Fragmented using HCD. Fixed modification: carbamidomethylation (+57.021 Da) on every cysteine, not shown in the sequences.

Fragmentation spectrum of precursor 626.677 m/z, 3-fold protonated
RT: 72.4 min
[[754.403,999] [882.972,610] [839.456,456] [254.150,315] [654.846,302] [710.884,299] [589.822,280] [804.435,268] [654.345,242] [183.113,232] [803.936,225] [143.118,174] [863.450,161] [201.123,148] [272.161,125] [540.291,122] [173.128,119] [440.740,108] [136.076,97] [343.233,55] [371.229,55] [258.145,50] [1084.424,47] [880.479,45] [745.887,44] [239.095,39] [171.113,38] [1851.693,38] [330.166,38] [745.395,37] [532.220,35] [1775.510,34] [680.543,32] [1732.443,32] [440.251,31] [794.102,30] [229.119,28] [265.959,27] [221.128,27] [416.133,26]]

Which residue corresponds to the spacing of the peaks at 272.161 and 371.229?
Peak-to-peak difference 99.068; matches valine (V), residue mass 99.068.

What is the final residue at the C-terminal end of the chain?
That is arginine (R).

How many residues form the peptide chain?
Residues: 18.

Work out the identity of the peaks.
{"internal-AV-CO": 143.118, "internal-AV": 171.113, "a2": 173.128, "b2-H2O": 183.113, "b2": 201.123, "internal-EV": 229.119, "b3-H2O": 254.150, "internal-SAV": 258.145, "b3": 272.161, "internal-SLE": 330.166, "a4": 343.233, "b4": 371.229, "b5-H2O": 440.251, "y8++": 440.740, "y10++": 540.291, "y11++": 589.822, "y12++": 654.345, "y12++ M+1": 654.846, "y13++": 710.884, "y14-H2O++": 745.395, "y14-NH3++": 745.887, "y14++": 754.403, "b16++": 803.936, "b16++ M+1": 804.435, "y16++": 839.456, "y8-NH3": 863.450, "y8": 880.479, "y17++": 882.972}

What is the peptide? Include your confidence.
ISAVSLEVAQPGPSNRPR, probability 99%

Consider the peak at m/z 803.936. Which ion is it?
It is b16++ at m/z 803.936: the first 16 residues (ISAVSLEVAQPGPSNR), charge 2+.

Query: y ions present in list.
y8, y10, y11, y12, y13, y14, y16 and y17.

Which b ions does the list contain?
b2, b3, b4 and b16.

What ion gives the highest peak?
m/z 754.403: y14++, the last 14 residues (SLEVAQPGPSNRPR), charge 2+.